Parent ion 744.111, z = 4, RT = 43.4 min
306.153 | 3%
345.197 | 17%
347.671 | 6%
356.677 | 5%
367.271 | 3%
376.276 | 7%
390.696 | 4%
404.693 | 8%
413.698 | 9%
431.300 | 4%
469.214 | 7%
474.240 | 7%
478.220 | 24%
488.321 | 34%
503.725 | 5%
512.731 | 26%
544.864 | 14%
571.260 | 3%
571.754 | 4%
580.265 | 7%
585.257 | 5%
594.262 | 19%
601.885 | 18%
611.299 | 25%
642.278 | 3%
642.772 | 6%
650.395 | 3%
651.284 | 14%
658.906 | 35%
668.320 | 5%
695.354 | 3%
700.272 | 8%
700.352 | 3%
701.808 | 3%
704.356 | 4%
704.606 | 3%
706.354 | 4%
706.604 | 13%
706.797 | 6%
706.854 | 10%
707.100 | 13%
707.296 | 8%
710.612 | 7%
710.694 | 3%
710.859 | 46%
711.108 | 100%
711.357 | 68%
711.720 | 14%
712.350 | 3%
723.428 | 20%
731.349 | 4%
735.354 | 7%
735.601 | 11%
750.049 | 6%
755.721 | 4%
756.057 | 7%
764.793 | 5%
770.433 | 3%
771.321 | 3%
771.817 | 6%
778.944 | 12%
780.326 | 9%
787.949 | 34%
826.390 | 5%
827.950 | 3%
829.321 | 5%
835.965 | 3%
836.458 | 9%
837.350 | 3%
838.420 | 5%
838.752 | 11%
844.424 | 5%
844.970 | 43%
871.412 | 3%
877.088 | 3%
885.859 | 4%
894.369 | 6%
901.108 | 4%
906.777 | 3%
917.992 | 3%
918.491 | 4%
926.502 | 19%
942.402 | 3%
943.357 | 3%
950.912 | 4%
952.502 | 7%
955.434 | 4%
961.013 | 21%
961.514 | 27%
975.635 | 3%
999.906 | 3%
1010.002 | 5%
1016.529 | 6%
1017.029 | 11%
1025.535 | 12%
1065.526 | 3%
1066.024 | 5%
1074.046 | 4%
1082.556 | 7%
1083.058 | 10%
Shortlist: {"[TMT6plex]-DEHTNES[Phospho]YNEENNINQK[TMT6plex]K[TMT6plex]": "99%"}
Monoisotopic mass: 2972.4122 Da | Protein: histone deacetylase (PF3D7_1008000, Q8IJW3) | Protein's organism: Plasmodium falciparum | Neutral mass: 2972.415 Da | Residues the ladder does not order: none
Matched peaks: y_1+ = 376.28, y_2++ = 367.27, y_3++ = 431.30, y_4+ = 975.64, y_4++ = 488.32, y_5++ = 544.86, y_6++ = 601.89, y_7++ = 658.91, y_8++ = 723.43, y_9++ = 787.95, y_10++ = 844.97, y_11++ = 926.50, y_12++ = 1010.00, y_17+++ = 877.09, b_1+ = 345.20, b_2+ = 474.24, b_3+ = 611.30, b_3++ = 306.15, b_4+ = 712.35, b_4++ = 356.68, b_5+ = 826.39, b_5++ = 413.70, b_6+ = 955.43, b_6++ = 478.22, b_9++ = 700.27, b_10++ = 764.79, b_11++ = 829.32, b_13++ = 943.36, b_14++ = 999.91, y_7-NH3++ = 650.40, y_9-H2O++ = 778.94, y_10-H2O++ = 835.97, y_10-NH3++ = 836.46, y_11-NH3++ = 917.99, y_12-H3PO4++ = 961.01, y_13-H3PO4++ = 1025.54, y_13-H2O++ = 1065.53, y_14-H3PO4++ = 1082.56, b_4-H2O++ = 347.67, b_5-H2O++ = 404.69, b_6-H2O++ = 469.21, b_7-H3PO4++ = 512.73, b_8-H3PO4++ = 594.26, b_9-H3PO4++ = 651.28, b_11-H3PO4++ = 780.33, b_12-H3PO4++ = 837.35, b_13-H3PO4++ = 894.37, b_14-H3PO4++ = 950.91, y_11-NH3++ M+1 = 918.49, y_12-H3PO4++ M+1 = 961.51, y_13-H2O++ M+1 = 1066.02, y_14-H3PO4++ M+1 = 1083.06

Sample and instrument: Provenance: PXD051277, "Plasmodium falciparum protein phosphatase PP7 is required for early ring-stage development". Sample from Plasmodium falciparum 3D7. Protease: trypsin. MS/MS on Orbitrap Eclipse, fragmentation by CID.